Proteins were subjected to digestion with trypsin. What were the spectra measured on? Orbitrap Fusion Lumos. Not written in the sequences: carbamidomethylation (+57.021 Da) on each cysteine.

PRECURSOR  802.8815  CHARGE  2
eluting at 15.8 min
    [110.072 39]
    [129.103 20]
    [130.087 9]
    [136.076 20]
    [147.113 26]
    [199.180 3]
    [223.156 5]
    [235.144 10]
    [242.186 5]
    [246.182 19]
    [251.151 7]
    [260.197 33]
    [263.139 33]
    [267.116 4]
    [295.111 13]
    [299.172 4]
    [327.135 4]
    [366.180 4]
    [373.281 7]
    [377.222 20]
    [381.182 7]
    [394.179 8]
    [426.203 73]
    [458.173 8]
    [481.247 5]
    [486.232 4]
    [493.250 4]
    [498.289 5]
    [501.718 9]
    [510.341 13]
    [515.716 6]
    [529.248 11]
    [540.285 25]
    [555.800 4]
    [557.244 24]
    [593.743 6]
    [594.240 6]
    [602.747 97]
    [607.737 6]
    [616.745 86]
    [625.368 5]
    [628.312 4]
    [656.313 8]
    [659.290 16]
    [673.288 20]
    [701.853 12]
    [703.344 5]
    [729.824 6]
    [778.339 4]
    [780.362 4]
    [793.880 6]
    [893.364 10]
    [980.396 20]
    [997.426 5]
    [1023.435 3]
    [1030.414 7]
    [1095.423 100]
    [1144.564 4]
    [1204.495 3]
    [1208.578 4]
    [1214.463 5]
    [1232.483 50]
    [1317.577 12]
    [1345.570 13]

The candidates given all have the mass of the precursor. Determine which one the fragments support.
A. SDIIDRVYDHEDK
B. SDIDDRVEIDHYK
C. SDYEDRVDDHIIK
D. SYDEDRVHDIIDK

C fits best. Matched fragment ions of the b and y series: 3 for A, 3 for B, 15 for C and 5 for D.

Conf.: 99%
Ion assignments:
| m/z | ion |
|---|---|
| 1095.423 | b(9) |
| 616.745 | b(10)^2+ |
| 1232.483 | b(10) |
| 110.072 | immonium H |
| 260.197 | y(2) |
| 147.113 | y(1) |
| 980.396 | b(8) |
| 673.288 | b(11)^2+ |
| 136.076 | immonium Y |
| 129.103 | y(1)-18 |
| 510.341 | y(4) |
| 1345.570 | b(11) |
| 701.853 | y(11)^2+ |
| 1317.577 | a(11) |
| 130.087 | y(1)-17 |
| 251.151 | int HI |
| 373.281 | y(3) |
| 793.880 | precursor-18^2+ |
| 729.824 | b(12)^2+ |
| 607.737 | b(10)-18^2+ |
| 223.156 | int HI-28 |
| 1214.463 | b(10)-18 |
| 625.368 | y(5) |
| 498.289 | y(8)^2+ |
| 242.186 | y(2)-18 |
| 486.232 | int DRVD |
| 366.180 | int DHI |
| 555.800 | y(9)^2+ |
| 1204.495 | a(10) |